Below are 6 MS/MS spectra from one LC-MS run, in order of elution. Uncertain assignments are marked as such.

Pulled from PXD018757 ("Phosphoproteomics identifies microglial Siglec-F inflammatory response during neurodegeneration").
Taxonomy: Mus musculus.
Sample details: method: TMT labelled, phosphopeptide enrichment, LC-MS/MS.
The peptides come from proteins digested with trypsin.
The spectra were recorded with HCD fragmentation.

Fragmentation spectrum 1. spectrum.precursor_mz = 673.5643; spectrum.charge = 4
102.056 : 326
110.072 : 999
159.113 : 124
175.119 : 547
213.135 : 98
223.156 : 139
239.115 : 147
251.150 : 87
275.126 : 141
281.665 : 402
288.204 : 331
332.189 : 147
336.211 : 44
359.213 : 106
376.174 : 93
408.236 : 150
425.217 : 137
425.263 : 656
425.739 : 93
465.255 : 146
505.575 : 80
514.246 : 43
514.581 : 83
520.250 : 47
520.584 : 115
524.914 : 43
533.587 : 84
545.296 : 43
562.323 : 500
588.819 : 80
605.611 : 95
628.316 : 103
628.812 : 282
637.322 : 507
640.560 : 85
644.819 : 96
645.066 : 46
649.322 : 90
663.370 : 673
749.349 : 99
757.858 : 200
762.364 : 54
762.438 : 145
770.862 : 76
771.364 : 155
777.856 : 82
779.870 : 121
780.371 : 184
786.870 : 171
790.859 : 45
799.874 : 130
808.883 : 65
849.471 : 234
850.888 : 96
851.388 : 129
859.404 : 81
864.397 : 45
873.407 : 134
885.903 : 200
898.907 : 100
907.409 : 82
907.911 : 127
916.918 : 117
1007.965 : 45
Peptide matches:
  [TMT6plex]-ERREEQTDTS[Phospho]DGESVTHHIR (uncertain, 45%)
  [TMT6plex]-ERREEQTDT[Phospho]SDGESVTHHIR (outside chance, 30%)
  [TMT6plex]-ERREEQT[Phospho]DTSDGESVTHHIR (outside chance, 20%)
Same sequence; the site is what is uncertain.
Organism: Mus musculus
Labelled peaks (first sequence): 102.056 -> immonium E, 110.072 -> immonium H, 175.119 -> y(1), 213.135 -> y(3)^2, 223.156 -> int. HI-28, 239.115 -> int. TH, 251.150 -> int. HI, 275.126 -> int. HH, 281.665 -> y(4)^2, 288.204 -> y(2), 332.189 -> y(5)^2, 336.211 -> b(3)^2, 359.213 -> b(1), 376.174 -> int. THH, 408.236 -> y(3)-17, 425.217 -> b(8)^3, 425.263 -> y(3), 465.255 -> b(5)^2, 545.296 -> y(4)-17, 562.323 -> y(4), 628.316 -> b(8)-18^2, 628.812 -> b(8)-17^2, 637.322 -> b(8)^2, 663.370 -> y(5), 762.438 -> y(6), 779.870 -> b(11)-98^2, 780.371 -> b(11)-98^2 isotope, 849.471 -> y(7)

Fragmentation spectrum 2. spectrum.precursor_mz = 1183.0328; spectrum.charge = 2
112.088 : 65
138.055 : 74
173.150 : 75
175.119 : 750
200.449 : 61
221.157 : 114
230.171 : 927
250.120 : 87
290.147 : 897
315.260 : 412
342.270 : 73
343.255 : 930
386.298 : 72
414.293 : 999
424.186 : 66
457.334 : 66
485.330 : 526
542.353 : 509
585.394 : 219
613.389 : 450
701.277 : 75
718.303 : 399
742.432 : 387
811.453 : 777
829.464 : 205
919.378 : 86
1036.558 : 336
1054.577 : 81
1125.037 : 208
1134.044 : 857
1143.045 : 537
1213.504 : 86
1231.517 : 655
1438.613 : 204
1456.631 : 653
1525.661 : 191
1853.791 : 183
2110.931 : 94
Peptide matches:
  [TMT6plex]-LAAGAES[Phospho]PQPASGNSPSEDDR (favoured, 65%)
  [TMT6plex]-LAAGAESPQPASGNS[Phospho]PSEDDR (outside chance, 25%)
  [TMT6plex]-LAAGAESPQPAS[Phospho]GNSPSEDDR (outside chance, 5%)
Same sequence; the site is what is uncertain.
Organism: Mus musculus
Labelled peaks (first sequence): 112.088 -> immonium R-17, 175.119 -> y(1), 230.171 -> intact tag, 290.147 -> y(2), 315.260 -> a(1), 343.255 -> b(1), 386.298 -> a(2), 414.293 -> b(2), 457.334 -> a(3), 485.330 -> b(3), 542.353 -> b(4), 585.394 -> a(5), 613.389 -> b(5), 701.277 -> y(6)-17, 718.303 -> y(6), 742.432 -> b(6), 811.453 -> b(7)-98, 919.378 -> y(8), 1036.558 -> b(9)-98, 1134.044 -> parent-98^2, 1213.504 -> y(12)-18, 1231.517 -> y(12), 1438.613 -> y(14)-18, 1456.631 -> y(14), 1525.661 -> y(15)-98, 1853.791 -> y(19)-98

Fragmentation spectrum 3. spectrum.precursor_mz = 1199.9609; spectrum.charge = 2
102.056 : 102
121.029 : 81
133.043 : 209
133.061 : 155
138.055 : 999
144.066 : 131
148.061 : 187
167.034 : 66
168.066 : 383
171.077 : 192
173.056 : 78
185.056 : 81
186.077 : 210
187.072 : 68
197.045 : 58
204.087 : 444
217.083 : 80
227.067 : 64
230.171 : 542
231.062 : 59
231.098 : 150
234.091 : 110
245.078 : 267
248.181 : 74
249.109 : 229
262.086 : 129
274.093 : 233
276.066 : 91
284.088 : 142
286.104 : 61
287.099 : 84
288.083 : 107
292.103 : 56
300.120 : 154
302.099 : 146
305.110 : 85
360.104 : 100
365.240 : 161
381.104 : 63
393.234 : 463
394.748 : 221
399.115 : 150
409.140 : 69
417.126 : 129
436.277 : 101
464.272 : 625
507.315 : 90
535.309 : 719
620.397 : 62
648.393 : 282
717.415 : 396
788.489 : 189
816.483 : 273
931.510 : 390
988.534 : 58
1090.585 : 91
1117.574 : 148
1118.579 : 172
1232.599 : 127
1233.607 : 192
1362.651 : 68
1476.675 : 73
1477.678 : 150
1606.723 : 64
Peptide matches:
  [TMT6plex]-YAALS[Phospho]VDGEDEDEGDDC[Carbamidomethyl]TE (secure, 99%)
PTMs: a TMT 6/10/11-plex tag on the N-terminus, phosphorylation on S5 and carbamidomethylation on C17
Formula: C90[13C]4H141N21[15N]O47PS
Theoretical neutral mass: 2397.8882 Da
Mass error: +7.9 ppm
Organism: Mus musculus
Residues whose order the peaks leave open: S5-D16
Labelled peaks: 102.056 -> immonium E, 133.043 -> immonium C(cam), 148.061 -> y(1), 230.171 -> intact tag, 231.098 -> y(2)-18, 249.109 -> y(2), 284.088 -> int. DGE-18, 288.083 -> int. GDD, 302.099 -> int. DGE, 360.104 -> int. DED, 365.240 -> a(1), 393.234 -> b(1), 409.140 -> y(3), 417.126 -> int. DGED, 436.277 -> a(2), 464.272 -> b(2), 507.315 -> a(3), 535.309 -> b(3), 620.397 -> a(4), 648.393 -> b(4), 717.415 -> b(5)-98, 816.483 -> b(6)-98, 931.510 -> b(7)-98, 988.534 -> b(8)-98, 1117.574 -> b(9)-98, 1118.579 -> b(9)-98 isotope, 1232.599 -> b(10)-98, 1233.607 -> b(10)-98 isotope, 1476.675 -> b(12)-98

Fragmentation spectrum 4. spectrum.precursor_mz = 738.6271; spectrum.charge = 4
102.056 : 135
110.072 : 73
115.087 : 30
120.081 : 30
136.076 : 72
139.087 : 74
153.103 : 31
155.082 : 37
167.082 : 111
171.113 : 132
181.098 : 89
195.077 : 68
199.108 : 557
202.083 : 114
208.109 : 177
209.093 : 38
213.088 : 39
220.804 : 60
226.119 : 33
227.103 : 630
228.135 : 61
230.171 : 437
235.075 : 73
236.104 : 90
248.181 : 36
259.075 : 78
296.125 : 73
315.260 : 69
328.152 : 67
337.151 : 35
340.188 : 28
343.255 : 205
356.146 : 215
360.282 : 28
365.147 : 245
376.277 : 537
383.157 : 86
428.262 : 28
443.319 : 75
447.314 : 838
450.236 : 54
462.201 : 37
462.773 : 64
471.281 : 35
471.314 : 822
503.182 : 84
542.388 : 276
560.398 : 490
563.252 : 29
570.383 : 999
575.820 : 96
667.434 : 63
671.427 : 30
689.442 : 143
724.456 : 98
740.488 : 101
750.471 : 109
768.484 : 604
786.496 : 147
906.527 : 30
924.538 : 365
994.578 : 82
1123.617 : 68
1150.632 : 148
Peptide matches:
  [TMT6plex]-LQVPTPEEM[Oxidation]SNLTPESS[Phospho]PELAK[TMT6plex] (favoured, 70%)
  [TMT6plex]-LQVPTPEEM[Oxidation]SNLT[Phospho]PESSPELAK[TMT6plex] (outside chance, 15%)
  [TMT6plex]-LQVPTPEEM[Oxidation]S[Phospho]NLTPESSPELAK[TMT6plex] (outside chance, 5%)
  [TMT6plex]-LQVPTPEEM[Oxidation]SNLTPES[Phospho]SPELAK[TMT6plex] (outside chance, 5%)
Same sequence; the site is what is uncertain.
Organism: Mus musculus
Labelled peaks (first sequence): 102.056 -> immonium E, 171.113 -> int. PT-28, 181.098 -> int. PT-18, 199.108 -> int. PT, 202.083 -> int. SN, 209.093 -> int. PE-18, 227.103 -> int. PE, 228.135 -> int. QV, 230.171 -> intact tag, 235.075 -> int. M[Oxidation]S, 315.260 -> a(1), 328.152 -> int. TPE, 340.188 -> int. PEL, 343.255 -> b(1), 356.146 -> int. PEE, 376.277 -> y(1), 428.262 -> y(6)-98^2, 443.319 -> a(2), 447.314 -> y(2), 462.201 -> int. M[Oxidation]SNL, 471.314 -> b(2), 503.182 -> int. PEEM[Oxidation], 542.388 -> a(3), 560.398 -> y(3), 570.383 -> b(3), 667.434 -> b(4), 671.427 -> y(4)-18, 689.442 -> y(4), 740.488 -> a(5), 750.471 -> b(5)-18, 768.484 -> b(5), 786.496 -> y(5), 994.578 -> b(7), 1123.617 -> b(8)

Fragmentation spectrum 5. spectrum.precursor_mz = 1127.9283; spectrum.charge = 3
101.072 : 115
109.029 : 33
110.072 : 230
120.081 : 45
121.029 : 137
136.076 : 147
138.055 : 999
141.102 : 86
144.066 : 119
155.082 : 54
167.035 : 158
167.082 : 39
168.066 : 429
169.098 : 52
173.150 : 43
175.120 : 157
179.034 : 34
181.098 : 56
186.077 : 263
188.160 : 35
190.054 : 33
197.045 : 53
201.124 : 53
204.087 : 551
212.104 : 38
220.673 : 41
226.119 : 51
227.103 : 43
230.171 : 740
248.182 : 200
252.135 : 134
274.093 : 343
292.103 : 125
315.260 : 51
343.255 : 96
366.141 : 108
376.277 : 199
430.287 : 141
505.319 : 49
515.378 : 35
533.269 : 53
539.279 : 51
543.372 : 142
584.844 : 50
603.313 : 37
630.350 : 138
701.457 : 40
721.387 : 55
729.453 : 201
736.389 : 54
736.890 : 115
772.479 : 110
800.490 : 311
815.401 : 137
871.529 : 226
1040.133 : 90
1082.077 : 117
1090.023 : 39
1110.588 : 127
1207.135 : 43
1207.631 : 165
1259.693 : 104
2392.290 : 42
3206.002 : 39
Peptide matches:
  [TMT6plex]-LSLWAAPPGPPLSGGLS[Phospho]PDSK[TMT6plex]PGGAPSSSR (favoured, 70%)
  [TMT6plex]-LSLWAAPPGPPLS[Phospho]GGLSPDSK[TMT6plex]PGGAPSSSR (outside chance, 20%)
Same sequence; the site is what is uncertain.
Organism: Mus musculus
Labelled peaks (first sequence): 175.120 -> y(1), 212.104 -> int. PGG, 226.119 -> int. GAP, 230.171 -> intact tag, 252.135 -> int. PPG, 315.260 -> a(1), 343.255 -> b(1), 430.287 -> b(2), 515.378 -> a(3), 533.269 -> y(5), 543.372 -> b(3), 630.350 -> y(11)^2, 701.457 -> a(4), 729.453 -> b(4), 736.389 -> y(13)^2, 800.490 -> b(5), 815.401 -> y(9), 871.529 -> b(6), 1207.135 -> y(24)-98^2, 1259.693 -> y(11)

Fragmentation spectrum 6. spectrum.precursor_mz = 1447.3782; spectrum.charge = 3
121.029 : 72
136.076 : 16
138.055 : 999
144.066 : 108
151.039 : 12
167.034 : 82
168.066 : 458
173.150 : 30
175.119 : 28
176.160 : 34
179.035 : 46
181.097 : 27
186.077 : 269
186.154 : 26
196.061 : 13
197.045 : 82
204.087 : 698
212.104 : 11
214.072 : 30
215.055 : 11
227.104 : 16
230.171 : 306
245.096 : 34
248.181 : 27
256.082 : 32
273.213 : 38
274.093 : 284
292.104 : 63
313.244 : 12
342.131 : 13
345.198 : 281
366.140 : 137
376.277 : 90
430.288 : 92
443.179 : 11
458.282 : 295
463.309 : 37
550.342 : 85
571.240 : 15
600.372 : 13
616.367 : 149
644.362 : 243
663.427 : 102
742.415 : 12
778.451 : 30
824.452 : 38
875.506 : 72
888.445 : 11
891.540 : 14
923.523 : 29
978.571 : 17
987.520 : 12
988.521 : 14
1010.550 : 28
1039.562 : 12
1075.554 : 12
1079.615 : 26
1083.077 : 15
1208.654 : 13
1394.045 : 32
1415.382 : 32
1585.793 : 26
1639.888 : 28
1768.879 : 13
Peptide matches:
  [TMT6plex]-DLWPM[Oxidation]VS[Phospho]PEDTQSLSFSEESPSK[TMT6plex]ETSLDISSK[TMT6plex] (uncertain, 40%)
  [TMT6plex]-DLWPM[Oxidation]VSPEDTQSLSFSEES[Phospho]PSK[TMT6plex]ETSLDISSK[TMT6plex] (outside chance, 25%)
  [TMT6plex]-DLWPM[Oxidation]VSPEDTQSLS[Phospho]FSEESPSK[TMT6plex]ETSLDISSK[TMT6plex] (outside chance, 5%)
  [TMT6plex]-DLWPM[Oxidation]VSPEDTQS[Phospho]LSFSEESPSK[TMT6plex]ETSLDISSK[TMT6plex] (outside chance, 5%)
Same sequence; the site is what is uncertain.
Labelled peaks (first sequence): 230.171 -> intact tag, 342.131 -> int. PED, 345.198 -> b(1), 376.277 -> y(1), 430.288 -> a(2), 443.179 -> int. PEDT, 458.282 -> b(2), 463.309 -> y(2), 550.342 -> y(3), 571.240 -> int. PEDTQ, 616.367 -> a(3), 644.362 -> b(3), 663.427 -> y(4), 778.451 -> y(5), 824.452 -> b(5)-64, 875.506 -> y(12)^2, 888.445 -> b(5), 891.540 -> y(6), 923.523 -> b(6)-64, 978.571 -> y(7), 987.520 -> b(6), 988.521 -> b(6) isotope, 1039.562 -> y(15)-17^2, 1079.615 -> y(8), 1083.077 -> y(16)-17^2, 1208.654 -> y(9)